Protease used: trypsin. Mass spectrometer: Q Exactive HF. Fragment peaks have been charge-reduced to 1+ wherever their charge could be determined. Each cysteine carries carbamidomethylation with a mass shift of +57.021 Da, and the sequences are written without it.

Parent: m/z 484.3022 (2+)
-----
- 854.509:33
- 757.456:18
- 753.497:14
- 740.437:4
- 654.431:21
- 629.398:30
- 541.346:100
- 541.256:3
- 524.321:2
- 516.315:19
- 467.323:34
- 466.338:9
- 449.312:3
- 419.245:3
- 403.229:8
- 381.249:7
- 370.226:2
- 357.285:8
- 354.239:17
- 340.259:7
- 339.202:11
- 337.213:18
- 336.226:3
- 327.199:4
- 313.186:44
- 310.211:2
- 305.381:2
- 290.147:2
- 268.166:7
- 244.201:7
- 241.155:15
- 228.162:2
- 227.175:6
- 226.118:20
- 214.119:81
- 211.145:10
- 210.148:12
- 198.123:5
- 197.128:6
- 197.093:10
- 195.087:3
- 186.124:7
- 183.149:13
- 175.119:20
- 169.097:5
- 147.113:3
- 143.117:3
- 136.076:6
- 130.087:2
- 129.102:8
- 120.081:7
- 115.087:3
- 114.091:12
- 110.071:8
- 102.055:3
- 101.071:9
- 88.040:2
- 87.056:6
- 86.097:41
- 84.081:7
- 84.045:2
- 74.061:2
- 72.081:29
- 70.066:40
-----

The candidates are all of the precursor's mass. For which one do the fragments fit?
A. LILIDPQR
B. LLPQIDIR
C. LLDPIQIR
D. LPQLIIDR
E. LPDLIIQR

D, peptide LPQLIIDR. Totals of matched b and y ions: 4 for A, 5 for B, 3 for C, 9 for D and 4 for E.

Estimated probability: 0.99
Assignments: immonium P 70.066 | immonium Q-NH3 84.045 | immonium L/I 86.097 | immonium D 88.040 | immonium Q 101.071 | y1 175.119 | a2 183.149 | b2 211.145 | y2 290.147 | b3 339.202 | int LII 340.259 | y6-H2O^2 370.226 | y3 403.229 | y7-NH3^2 419.245 | y4 516.315 | y5 629.398 | y6-NH3 740.437 | y6 757.456 | y7 854.509